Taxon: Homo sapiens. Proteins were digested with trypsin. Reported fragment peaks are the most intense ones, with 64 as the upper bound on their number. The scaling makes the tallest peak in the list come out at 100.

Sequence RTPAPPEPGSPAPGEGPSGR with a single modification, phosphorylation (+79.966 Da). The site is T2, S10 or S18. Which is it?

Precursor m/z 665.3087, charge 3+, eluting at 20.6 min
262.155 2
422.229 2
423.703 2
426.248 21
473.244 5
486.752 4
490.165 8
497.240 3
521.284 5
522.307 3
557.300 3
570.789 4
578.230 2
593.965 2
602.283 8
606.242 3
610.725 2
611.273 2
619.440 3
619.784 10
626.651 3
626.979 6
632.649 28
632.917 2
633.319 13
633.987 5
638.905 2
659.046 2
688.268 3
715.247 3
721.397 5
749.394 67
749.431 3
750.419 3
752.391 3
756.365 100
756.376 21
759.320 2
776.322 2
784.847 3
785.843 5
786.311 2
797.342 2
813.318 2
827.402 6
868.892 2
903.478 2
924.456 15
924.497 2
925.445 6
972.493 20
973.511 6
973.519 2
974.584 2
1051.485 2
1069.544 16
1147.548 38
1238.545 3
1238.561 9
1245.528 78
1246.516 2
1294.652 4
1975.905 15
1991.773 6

The ion evidence from b4 at 426.248, b7 at 749.394 and y13 at 1245.528 matches a modified S10 and not a modification on T2. The ion evidence from b12^2 at 619.784, y8 at 756.365 and y10 at 924.456 matches a modified S10 and not a modification on S18. The peptide is RTPAPPEPGS(ph)PAPGEGPSGR; the site is S10.

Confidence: 0.99
Ions assigned: 756.365: y8 | 1245.528: y13 | 749.394: b7 | 1147.548: y13-98 | 632.649: precursor-98^3 | 426.248: b4 | 972.493: b10-98 | 1069.544: b11-98 | 924.456: y10 | 619.784: b12^2 | 1238.561: b12 | 602.283: y6 | 827.402: y9 | 721.397: a7 | 473.244: y5 | 486.752: b10-98^2 | 1294.652: b14-98 | 570.789: b12-98^2 | 784.847: y16^2 | 497.240: y11-98^2 | 262.155: b5^2 | 611.273: b12-17^2 | 903.478: b9 | 868.892: y18^2 | 776.322: y16-17^2